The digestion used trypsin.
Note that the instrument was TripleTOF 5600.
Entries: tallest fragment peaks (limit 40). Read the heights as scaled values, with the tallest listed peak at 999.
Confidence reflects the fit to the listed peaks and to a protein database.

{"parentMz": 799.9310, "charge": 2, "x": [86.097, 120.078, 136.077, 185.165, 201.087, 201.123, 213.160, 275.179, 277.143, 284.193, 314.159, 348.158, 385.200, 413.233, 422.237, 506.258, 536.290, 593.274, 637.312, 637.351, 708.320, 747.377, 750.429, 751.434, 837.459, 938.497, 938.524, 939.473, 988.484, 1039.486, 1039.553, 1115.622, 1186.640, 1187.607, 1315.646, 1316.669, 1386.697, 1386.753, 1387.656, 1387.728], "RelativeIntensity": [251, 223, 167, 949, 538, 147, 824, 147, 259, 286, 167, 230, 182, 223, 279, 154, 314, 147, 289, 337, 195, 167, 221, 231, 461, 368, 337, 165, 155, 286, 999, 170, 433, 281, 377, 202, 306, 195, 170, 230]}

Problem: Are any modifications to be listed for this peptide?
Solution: No, none to report.

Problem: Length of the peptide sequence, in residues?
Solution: Residue count: 14.

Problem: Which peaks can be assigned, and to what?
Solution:
y3 +FQK: 422.237
y4 +N: 536.290
y6 +LT: 750.429
y7 +S: 837.459
y8 +T: 938.497
y9 +T: 1039.553
y11 +EF: 1315.646
y12 +A: 1386.697
b2 +LV: 213.160
b3 +A: 284.193
b4 +E: 413.233
a2: 185.165
AE internal: 201.087
SL internal: 201.123
AEF internal: 348.158
immonium L/I: 86.097
immonium F: 120.078

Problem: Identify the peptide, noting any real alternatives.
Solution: LVAEFTTSLTNFQK (0.99)

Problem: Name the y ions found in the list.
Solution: y3, y4, y6, y7, y8, y9, y11 and y12.

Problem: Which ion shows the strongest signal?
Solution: At m/z 1039.553: y9, corresponding to the last 9 residues (TTSLTNFQK), charge 1+.

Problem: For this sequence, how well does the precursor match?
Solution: That is an error of +7.7 ppm, since the calculated m/z is 799.9249.

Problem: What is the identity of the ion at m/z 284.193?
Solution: m/z: 284.193 | Ion: b3 | Description: the first 3 residues (LVA), charge 1+